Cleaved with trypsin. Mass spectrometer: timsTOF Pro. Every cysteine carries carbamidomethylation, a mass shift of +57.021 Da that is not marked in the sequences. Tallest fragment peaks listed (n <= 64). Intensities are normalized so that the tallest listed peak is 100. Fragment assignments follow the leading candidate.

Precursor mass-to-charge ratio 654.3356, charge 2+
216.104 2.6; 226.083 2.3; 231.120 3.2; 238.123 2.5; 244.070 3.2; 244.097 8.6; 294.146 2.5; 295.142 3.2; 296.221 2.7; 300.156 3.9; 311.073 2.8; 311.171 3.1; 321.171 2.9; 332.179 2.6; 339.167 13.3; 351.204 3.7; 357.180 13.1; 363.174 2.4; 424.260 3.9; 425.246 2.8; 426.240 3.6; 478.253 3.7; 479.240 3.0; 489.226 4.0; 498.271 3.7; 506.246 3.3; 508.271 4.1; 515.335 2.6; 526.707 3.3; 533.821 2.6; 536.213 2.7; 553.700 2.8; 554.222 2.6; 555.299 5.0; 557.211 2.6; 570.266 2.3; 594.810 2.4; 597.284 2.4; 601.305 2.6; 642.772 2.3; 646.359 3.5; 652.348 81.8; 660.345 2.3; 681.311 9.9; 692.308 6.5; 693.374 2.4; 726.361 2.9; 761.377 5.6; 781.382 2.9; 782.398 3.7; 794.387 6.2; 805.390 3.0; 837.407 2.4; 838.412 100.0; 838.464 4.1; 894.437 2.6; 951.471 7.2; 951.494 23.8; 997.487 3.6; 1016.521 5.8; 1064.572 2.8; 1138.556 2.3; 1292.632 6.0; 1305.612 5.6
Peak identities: [(351.204, "y3"), (498.271, "y4"), (555.299, "y5"), (652.348, "y6"), (781.382, "y7"), (838.412, "y8"), (951.494, "y9"), (1064.572, "y10"), (244.097, "b2"), (357.180, "b3"), (226.083, "b2-H2O"), (339.167, "b3-H2O"), (300.156, "int(LGE)"), (506.246, "int(PGFGF)")]
Likeliest peptide: ENLLGEPGFGFK
Confidence in the match: 0.99
Modifications: none | Elemental formula: C61H90N14O18 | Mass error: +0.7 ppm | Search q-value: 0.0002 | Observed mass: 1306.657 Da